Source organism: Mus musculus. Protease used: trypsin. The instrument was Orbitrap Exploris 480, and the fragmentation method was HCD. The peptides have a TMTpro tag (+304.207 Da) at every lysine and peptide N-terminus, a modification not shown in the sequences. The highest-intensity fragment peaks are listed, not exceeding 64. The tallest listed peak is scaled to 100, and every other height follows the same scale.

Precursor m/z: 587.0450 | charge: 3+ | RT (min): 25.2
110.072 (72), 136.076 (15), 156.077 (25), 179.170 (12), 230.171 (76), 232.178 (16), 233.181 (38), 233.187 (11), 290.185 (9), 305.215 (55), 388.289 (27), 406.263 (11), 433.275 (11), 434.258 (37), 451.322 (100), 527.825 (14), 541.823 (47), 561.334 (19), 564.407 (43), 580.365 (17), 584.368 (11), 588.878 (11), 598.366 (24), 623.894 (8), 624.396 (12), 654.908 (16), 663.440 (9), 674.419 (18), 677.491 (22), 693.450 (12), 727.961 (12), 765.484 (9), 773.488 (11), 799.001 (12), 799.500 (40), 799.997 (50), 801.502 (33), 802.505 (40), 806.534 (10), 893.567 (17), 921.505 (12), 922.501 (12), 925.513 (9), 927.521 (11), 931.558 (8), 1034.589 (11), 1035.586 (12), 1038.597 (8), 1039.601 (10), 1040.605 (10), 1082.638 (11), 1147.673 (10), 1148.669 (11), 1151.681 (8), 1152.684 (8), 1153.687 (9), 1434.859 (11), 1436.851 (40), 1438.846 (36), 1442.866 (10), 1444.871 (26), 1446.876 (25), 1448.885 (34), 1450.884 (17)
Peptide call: EKSEILK
Match confidence: 0.95
Other candidates: none
Precursor mass error: +3.3 ppm; Intensity explained: 29%; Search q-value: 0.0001; Source protein: Nck-associated protein 1 (Nckap1, P28660); Protein's organism: Mus musculus; Precursor neutral mass: 1758.113 Da; Residues the ladder does not order: none
Annotation: 451.322 -> y1; 305.215 -> tag ion; 541.823 -> b4^2; 564.407 -> y2; 434.258 -> b1; 598.366 -> b5^2; 677.491 -> y3; 893.567 -> y5; 654.908 -> b6^2; 1082.638 -> b4; 406.263 -> a1; 806.534 -> y4; 663.440 -> y6^2